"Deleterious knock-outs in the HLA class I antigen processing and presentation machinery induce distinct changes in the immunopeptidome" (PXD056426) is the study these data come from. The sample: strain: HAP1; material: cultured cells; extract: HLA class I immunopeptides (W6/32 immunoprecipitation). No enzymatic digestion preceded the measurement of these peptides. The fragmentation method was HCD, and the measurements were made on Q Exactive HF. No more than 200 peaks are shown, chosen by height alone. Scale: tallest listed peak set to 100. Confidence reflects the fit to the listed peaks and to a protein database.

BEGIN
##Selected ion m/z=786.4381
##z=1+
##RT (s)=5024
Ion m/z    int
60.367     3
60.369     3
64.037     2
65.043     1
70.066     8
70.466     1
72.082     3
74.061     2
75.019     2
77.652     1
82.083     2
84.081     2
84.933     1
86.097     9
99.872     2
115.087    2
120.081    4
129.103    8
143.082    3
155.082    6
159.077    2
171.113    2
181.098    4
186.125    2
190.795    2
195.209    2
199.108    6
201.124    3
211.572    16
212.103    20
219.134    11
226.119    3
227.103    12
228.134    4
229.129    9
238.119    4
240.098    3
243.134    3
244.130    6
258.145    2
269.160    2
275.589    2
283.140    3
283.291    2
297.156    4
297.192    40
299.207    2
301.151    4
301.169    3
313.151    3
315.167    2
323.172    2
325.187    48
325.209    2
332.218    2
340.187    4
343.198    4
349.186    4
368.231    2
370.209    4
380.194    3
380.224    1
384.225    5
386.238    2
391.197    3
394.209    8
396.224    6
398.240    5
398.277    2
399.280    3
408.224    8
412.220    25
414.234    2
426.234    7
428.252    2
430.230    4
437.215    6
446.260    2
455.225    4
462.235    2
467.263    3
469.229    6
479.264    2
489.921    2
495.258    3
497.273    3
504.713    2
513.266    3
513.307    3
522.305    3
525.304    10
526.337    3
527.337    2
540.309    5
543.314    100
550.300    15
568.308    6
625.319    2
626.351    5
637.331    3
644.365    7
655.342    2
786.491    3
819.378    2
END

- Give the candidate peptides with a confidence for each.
  1. AATPGGLSL [0.99]

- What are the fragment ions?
  543.314 (y6+); 325.187 (int PGGL); 412.220 (int PGGLS); 212.103 (int PGG); 550.300 (b7-H2O+); 219.134 (y2+); 525.304 (y6-H2O+); 86.097 (imm L/I); 70.066 (imm P); 644.365 (y7+); 568.308 (b7+); 244.130 (b3+); 437.215 (b6-H2O+); 626.351 (y7-H2O+); 455.225 (b6+); 228.134 (int GGL); 380.194 (b5-H2O+); 313.151 (int TPGG); 143.082 (b2+); 201.124 (y2-H2O+); 637.331 (b8-H2O+); 115.087 (a2+); 332.218 (y3+); 428.252 (y5-H2O+); 315.167 (int GGLS); 323.172 (b4-H2O+); 446.260 (y5+); 74.061 (imm T); 655.342 (b8+); 258.145 (int GLS)

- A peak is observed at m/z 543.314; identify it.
  m/z 543.314: y6+, the last 6 residues (PGGLSL), charge 1+.

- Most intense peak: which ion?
  m/z: 543.314 | Ion: y6+ | Description: the last 6 residues (PGGLSL), charge 1+

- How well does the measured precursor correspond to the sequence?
  That is an error of +3.2 ppm, since the calculated m/z is 786.4356.